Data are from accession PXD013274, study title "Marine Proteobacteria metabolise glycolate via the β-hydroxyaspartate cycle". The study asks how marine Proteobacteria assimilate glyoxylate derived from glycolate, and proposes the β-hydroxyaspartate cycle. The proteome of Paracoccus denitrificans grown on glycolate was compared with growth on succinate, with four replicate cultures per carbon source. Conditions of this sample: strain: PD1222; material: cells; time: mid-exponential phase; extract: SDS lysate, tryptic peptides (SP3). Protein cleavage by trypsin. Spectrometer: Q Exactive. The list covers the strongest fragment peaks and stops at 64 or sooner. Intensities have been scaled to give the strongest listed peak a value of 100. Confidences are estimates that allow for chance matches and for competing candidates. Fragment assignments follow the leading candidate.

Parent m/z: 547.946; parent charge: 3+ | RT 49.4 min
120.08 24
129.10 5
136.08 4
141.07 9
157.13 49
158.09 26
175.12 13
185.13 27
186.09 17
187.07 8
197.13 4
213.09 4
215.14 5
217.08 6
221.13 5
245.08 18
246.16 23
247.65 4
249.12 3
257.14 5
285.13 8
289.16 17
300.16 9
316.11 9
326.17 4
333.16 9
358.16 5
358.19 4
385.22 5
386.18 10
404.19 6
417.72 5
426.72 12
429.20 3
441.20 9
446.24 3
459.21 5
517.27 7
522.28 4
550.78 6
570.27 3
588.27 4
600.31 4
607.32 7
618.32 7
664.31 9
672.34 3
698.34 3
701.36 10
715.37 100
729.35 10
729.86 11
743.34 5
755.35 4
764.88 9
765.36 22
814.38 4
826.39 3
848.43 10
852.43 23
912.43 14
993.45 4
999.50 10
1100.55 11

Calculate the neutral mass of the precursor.
By the relation M = (m/z − 1.00728) × 3, M is 1640.816 Da.

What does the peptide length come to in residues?
15 residues long.

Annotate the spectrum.
175.12 = y1; 246.16 = y2; 446.24 = y4; 618.32 = y6; 715.37 = y7; 358.19 = y7^2; 852.43 = y8; 426.72 = y8^2; 999.50 = y9; 1100.55 = y10; 550.78 = y10^2; 607.32 = y11^2; 729.35 = y13^2; 764.88 = y14^2; 185.13 = b2; 300.16 = b3; 429.20 = b4; 158.09 = y1-NH3; 600.31 = y6-H2O; 698.34 = y7-NH3; 417.72 = y8-H2O^2; 157.13 = a2; 187.07 = internal AD; 197.13 = internal IT-H2O; 215.14 = internal IT; 217.08 = internal DE-CO; 221.13 = internal TF-CO; 245.08 = internal DE; 249.12 = internal TF; 257.14 = internal FH-CO; 285.13 = internal FH; 316.11 = internal ADE; 358.16 = internal DEI; 386.18 = internal TFH; 459.21 = internal DEIT; 120.08 = Imm-F; 729.86 = y13^2 isotope

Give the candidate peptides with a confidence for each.
LADEITFHPATAEAR, 99%

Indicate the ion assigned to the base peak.
The ion y7 accounts for m/z 715.37: the last 7 residues (PATAEAR), charge 1+.

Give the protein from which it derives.
Flavin reductase domain protein, FMN-binding protein (Pden_2689, A1B5I2), residues 12 to 26.